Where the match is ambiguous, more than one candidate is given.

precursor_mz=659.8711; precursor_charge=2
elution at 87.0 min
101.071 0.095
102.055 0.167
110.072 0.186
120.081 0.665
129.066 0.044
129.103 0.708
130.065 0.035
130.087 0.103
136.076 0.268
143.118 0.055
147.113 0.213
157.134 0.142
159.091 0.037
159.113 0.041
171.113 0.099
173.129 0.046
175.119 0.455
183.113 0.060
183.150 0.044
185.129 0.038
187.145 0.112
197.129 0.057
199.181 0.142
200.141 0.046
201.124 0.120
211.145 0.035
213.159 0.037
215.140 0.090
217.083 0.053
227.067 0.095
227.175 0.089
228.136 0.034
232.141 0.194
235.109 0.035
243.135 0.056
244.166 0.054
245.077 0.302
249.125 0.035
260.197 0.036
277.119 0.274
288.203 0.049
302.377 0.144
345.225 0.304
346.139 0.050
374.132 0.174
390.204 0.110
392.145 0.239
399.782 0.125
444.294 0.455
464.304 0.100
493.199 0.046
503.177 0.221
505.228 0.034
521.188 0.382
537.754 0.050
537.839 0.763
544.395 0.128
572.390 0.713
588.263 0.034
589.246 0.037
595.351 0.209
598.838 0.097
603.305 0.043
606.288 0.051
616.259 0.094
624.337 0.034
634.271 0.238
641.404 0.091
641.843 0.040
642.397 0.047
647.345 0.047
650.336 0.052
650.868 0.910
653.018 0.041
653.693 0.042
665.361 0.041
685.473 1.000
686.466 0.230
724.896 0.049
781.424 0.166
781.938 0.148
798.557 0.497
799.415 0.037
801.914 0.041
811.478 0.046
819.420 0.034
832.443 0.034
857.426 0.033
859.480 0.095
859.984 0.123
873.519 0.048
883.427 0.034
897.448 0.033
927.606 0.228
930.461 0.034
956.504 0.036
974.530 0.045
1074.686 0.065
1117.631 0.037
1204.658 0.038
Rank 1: EDFEIIKVIGR
Match confidence: 50%
Not ruled out: EDFEILKVIGR (prob. 50%)
The sequence fits with Ile and with Leu.
Explained peaks under the best match: 175.119 y1+, 232.141 y2+, 345.225 y3+, 444.294 y4+, 572.390 y5+, 685.473 y6+, 798.557 y7+, 399.782 y7++, 927.606 y8+, 464.304 y8++, 537.839 y9++, 595.351 y10++, 245.077 b2+, 392.145 b3+, 521.188 b4+, 634.271 b5+, 974.530 b8+, 227.067 b2-H2O+, 374.132 b3-H2O+, 503.177 b4-H2O+, 616.259 b5-H2O+, 956.504 b8-H2O+, 102.055 a1+, 217.083 a2+, 650.868 precursor-H2O++, 143.118 int. IG-CO, 171.113 int. IG, 199.181 int. II-CO, 213.159 int. VI, 215.140 int. EI-CO, 227.175 int. II, 243.135 int. EI, 249.125 int. FE-CO, 277.119 int. FE, 390.204 int. FEI, 505.228 int. DFEI, 120.081 imm F

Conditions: Biological source: Homo sapiens. Sample details: material: cultured breast cancer cells. Enzyme: trypsin. Fragmentation technique: HCD.